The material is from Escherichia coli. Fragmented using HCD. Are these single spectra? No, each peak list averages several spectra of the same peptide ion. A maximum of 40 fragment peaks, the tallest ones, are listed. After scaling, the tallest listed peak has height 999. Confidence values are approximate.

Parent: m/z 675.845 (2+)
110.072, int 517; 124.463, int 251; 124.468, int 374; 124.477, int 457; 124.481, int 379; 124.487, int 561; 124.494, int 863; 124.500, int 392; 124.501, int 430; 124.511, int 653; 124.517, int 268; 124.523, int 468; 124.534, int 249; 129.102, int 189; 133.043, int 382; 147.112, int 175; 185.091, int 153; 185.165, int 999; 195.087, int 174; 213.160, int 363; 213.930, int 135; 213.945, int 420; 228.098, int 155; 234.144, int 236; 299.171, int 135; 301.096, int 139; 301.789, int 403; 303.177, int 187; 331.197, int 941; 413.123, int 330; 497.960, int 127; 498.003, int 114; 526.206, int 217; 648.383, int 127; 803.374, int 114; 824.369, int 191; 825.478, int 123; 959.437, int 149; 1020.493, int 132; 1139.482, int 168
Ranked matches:
#1 C[Carbamidomethyl]DHIVQAPVPSK, probability 99%
Mods: carbamidomethylation on C1; Theoretical neutral mass: 1349.6762 Da; Explained intensity: 28%; Order not fixed by the main ion series: C1-H3, V5-A7, P8-V9
Ion assignments:
110.072, int 517 (immonium H); 124.463, int 251 (unassigned); 124.468, int 374 (unassigned); 124.477, int 457 (unassigned); 124.481, int 379 (unassigned); 124.487, int 561 (unassigned); 124.494, int 863 (unassigned); 124.500, int 392 (unassigned); 124.501, int 430 (unassigned); 124.511, int 653 (unassigned); 124.517, int 268 (unassigned); 124.523, int 468 (unassigned); 124.534, int 249 (unassigned); 129.102, int 189 (y1-H2O); 133.043, int 382 (a1); 147.112, int 175 (y1); 185.091, int 153 (unassigned); 185.165, int 999 (unassigned); 195.087, int 174 (unassigned); 213.160, int 363 (unassigned); 213.930, int 135 (unassigned); 213.945, int 420 (unassigned); 228.098, int 155 (unassigned); 234.144, int 236 (y2); 299.171, int 135 (int. VQA); 301.096, int 139 (unassigned); 301.789, int 403 (unassigned); 303.177, int 187 (unassigned); 331.197, int 941 (y3); 413.123, int 330 (b3); 497.960, int 127 (unassigned); 498.003, int 114 (unassigned); 526.206, int 217 (b4); 648.383, int 127 (unassigned); 803.374, int 114 (unassigned); 824.369, int 191 (b7); 825.478, int 123 (y8); 959.437, int 149 (unassigned); 1020.493, int 132 (b9); 1139.482, int 168 (unassigned)